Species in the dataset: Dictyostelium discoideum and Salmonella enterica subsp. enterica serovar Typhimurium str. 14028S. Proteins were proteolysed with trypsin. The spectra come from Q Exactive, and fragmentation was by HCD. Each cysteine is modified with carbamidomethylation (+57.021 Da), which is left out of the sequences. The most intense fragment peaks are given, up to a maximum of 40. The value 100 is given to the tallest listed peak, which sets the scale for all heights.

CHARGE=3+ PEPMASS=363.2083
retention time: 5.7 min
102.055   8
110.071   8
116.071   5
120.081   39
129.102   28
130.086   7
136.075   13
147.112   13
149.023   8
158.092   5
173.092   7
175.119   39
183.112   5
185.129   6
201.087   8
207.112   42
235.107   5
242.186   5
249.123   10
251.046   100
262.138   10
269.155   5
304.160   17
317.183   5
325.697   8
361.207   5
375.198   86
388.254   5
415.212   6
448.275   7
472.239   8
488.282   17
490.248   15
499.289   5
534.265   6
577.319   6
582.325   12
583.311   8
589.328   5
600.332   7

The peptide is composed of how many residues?
9 residues in total.

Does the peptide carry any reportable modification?
None to report.

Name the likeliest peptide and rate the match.
KLEQTLAER (99%)

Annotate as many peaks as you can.
175.12 y1, 304.16 y2, 375.20 y3, 488.28 y4, 589.33 y5, 242.19 b2, 499.29 b4, 600.33 b5, 158.09 y1-NH3, 582.33 b5-H2O, 583.31 b5-NH3, 472.24 LEQT internal, 102.06 E immonium